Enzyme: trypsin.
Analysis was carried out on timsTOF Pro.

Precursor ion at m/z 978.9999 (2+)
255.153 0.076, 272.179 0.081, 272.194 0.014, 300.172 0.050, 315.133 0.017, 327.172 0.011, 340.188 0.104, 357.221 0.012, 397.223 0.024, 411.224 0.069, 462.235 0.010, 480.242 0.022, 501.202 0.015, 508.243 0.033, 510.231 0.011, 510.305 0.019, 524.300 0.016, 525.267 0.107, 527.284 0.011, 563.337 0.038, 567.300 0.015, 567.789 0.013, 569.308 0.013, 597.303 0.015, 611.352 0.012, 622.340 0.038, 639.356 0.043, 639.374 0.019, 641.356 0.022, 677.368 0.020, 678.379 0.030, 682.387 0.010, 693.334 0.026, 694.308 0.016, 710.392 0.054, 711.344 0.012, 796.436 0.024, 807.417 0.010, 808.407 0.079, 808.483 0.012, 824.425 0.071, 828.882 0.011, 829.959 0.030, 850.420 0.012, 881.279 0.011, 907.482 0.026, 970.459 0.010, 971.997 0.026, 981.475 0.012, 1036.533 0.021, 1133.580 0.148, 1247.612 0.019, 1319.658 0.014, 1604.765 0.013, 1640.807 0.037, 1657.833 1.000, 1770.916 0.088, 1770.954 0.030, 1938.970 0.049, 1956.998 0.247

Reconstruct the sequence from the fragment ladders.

The precursor, m/z 978.9999 with charge state 2+, has neutral mass 1955.985 Da.

With water plus a proton (19.018) as the starting point, the y ladder from the C-terminus reads:
y? 563.337: +544.319 = an unresolved gap
y? 677.368: +114.031 = N
y? 808.407: +131.039 = M
y? 907.482: +99.075 = V
y? 1036.533: +129.051 = E
y? 1133.580: +97.047 = P
y? 1247.612: +114.032 = N
y? 1657.833: +410.221 = an unresolved gap
y? 1770.916: +113.083 = L/I
Last y ion to MH+: 186.08 = W

b ladder from the N-terminus, baseline proton = 1.007:
b2 300.172: +299.165 = a gap that could be L/I + W
b3 397.223: +97.051 = P
b4 510.305: +113.082 = L/I
b5 639.356: +129.051 = E
b6 710.392: +71.036 = A
b7 824.425: +114.033 = N

So far the sequence reads WLPLEANPEVMN[544.319 Da], with masses in place of the unread parts. Leu and Ile weigh the same, so both are written L.

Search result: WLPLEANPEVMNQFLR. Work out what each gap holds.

QFLR weighs 544.312, for the gap of 544.319.
Its calculated mass is 1955.993 Da, and the precursor gives 1955.985.

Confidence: 0.99
Annotated peaks:
y14 1657.833
precursor 1956.998
y9 1133.580
internal-PLEAN 525.267
internal-PLE 340.188
y15 1770.916
a2 272.179
y6 808.407
b7 824.425
internal-PLEA 411.224
b6 710.392
b2 300.172
b5 639.356
y4 563.337
y14-NH3 1640.807
y7 907.482
b3 397.223
a7 796.436
y8 1036.533
y5 677.368
y10 1247.612
b4 510.305
y9²⁺ 567.300
a5 611.352
b7-NH3 807.417